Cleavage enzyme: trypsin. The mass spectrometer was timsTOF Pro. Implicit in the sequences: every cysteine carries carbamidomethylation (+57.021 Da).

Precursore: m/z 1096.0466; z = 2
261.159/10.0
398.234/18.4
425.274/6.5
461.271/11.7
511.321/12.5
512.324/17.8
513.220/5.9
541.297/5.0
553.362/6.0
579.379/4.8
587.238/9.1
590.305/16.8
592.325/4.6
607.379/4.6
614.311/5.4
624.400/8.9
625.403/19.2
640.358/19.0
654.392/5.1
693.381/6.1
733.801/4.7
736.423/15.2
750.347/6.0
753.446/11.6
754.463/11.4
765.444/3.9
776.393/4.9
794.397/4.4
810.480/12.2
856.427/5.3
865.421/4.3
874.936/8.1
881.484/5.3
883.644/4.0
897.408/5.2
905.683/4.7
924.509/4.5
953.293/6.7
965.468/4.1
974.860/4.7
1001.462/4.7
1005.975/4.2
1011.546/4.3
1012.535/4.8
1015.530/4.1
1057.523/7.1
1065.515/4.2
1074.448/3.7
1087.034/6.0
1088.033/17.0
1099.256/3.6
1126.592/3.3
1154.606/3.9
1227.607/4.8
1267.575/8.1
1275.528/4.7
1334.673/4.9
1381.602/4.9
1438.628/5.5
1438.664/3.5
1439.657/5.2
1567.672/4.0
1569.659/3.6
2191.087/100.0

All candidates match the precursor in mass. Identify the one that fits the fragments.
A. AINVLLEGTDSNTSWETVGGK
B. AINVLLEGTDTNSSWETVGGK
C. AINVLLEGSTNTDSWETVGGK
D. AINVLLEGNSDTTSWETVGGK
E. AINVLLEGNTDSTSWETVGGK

Answer: D

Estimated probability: 99%
Assignments:
m/z 261.159: y(3)+
m/z 461.271: y(5)+
m/z 590.305: y(6)+
m/z 776.393: y(7)+
m/z 1065.515: y(10)+
m/z 1267.575: y(12)+
m/z 1381.602: y(13)+
m/z 1438.628: y(14)+
m/z 1567.672: y(15)+
m/z 897.408: y(17)++
m/z 398.234: b(4)+
m/z 511.321: b(5)+
m/z 624.400: b(6)+
m/z 753.446: b(7)+
m/z 810.480: b(8)+
m/z 924.509: b(9)+
m/z 1011.546: b(10)+
m/z 1126.592: b(11)+
m/z 1227.607: b(12)+
m/z 607.379: b(6)-NH3+
m/z 736.423: b(7)-NH3+
m/z 1087.034: p-H2O++
m/z 2191.087: p+